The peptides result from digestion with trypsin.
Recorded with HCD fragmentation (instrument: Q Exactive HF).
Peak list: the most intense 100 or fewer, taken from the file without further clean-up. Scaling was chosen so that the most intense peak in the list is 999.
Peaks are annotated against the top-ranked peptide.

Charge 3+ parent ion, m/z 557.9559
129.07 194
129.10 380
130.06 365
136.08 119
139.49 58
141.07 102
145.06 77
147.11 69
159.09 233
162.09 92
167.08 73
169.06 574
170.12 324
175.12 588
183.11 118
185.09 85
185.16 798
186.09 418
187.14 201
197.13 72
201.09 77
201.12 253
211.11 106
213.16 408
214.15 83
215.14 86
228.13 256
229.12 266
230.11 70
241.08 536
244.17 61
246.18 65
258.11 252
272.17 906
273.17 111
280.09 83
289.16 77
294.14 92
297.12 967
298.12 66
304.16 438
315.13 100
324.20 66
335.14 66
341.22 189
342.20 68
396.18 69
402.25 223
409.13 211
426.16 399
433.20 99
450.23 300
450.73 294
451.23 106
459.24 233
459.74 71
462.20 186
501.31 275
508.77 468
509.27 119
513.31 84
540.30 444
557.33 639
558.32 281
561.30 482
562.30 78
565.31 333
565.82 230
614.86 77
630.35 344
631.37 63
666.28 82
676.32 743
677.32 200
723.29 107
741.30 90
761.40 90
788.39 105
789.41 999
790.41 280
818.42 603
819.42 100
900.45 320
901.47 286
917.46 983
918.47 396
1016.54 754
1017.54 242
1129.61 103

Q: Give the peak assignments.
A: 175.12 [y1+ +R]; 304.16 [y2+ +E]; 433.20 [y3+ +E]; 561.30 [y4+ +K]; 676.32 [y5+ +D]; 789.41 [y6+ +I]; 917.46 [y7+ +Q]; 459.24 [y7++]; 1016.54 [y8+ +V]; 508.77 [y8++]; 1129.61 [y9+ +I]; 565.31 [y9++]; 315.13 [b3+ +EGQ]; 900.45 [y7-NH3+]; 450.23 [y7-H2O++]; 450.73 [y7-NH3++]; 169.06 [b2-H2O+]; 297.12 [b3-H2O+]; 426.16 [b4-H2O+]; 185.16 [internal VI-CO]; 186.09 [internal GQ]; 201.12 [internal EV-CO]; 211.11 [internal EV-H2O]; 213.16 [internal VI]; 228.13 [internal VQ]; 229.12 [internal EV]; 230.11 [internal QE-CO]; 258.11 [internal QE]; 341.22 [internal IVQ]; 451.23 [y7-NH3++ isotope]; 459.74 [y7++ isotope]; 509.27 [y8++ isotope]; 562.30 [y4+ isotope]; 565.82 [y9++ isotope]; 677.32 [y5+ isotope]; 790.41 [y6+ isotope]; 918.47 [y7+ isotope]; 1017.54 [y8+ isotope]

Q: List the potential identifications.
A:
#1 EGQEVIVQIDKEER: very high, 99%

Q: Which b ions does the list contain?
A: b3.